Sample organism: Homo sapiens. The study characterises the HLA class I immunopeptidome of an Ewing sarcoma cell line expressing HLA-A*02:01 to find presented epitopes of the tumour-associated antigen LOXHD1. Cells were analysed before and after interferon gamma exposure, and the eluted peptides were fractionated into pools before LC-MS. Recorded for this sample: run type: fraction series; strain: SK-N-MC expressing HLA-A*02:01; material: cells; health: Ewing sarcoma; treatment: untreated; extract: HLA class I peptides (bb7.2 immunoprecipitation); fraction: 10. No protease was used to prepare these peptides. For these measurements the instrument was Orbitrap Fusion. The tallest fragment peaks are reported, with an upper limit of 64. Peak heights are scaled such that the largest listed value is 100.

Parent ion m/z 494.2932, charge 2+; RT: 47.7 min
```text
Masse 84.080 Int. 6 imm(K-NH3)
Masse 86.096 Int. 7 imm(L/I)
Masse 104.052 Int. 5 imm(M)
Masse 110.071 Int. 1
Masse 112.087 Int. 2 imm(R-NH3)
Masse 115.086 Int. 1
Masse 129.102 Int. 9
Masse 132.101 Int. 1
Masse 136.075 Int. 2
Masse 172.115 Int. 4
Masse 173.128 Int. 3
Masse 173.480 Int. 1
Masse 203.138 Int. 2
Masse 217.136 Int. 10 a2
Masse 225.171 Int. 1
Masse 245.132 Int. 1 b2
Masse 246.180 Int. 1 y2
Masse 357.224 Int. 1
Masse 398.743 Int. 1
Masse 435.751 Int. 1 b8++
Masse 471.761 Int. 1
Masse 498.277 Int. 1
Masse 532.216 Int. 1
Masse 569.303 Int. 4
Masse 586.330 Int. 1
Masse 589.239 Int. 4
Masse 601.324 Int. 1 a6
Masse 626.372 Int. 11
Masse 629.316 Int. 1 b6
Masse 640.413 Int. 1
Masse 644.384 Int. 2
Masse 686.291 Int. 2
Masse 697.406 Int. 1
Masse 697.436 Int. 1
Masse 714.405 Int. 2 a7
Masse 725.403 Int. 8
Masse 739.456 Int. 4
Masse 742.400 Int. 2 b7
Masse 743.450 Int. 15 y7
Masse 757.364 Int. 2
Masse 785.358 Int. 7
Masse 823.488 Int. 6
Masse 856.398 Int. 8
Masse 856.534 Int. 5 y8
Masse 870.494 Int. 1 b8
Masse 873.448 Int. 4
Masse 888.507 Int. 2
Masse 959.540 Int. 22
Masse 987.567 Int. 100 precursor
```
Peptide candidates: {"MLGGRNIKV": 0.98}
Molecular formula: C42H78N14O11S; Bond coverage: 5 of 8; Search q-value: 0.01; Residues the ladder does not order: G3-N6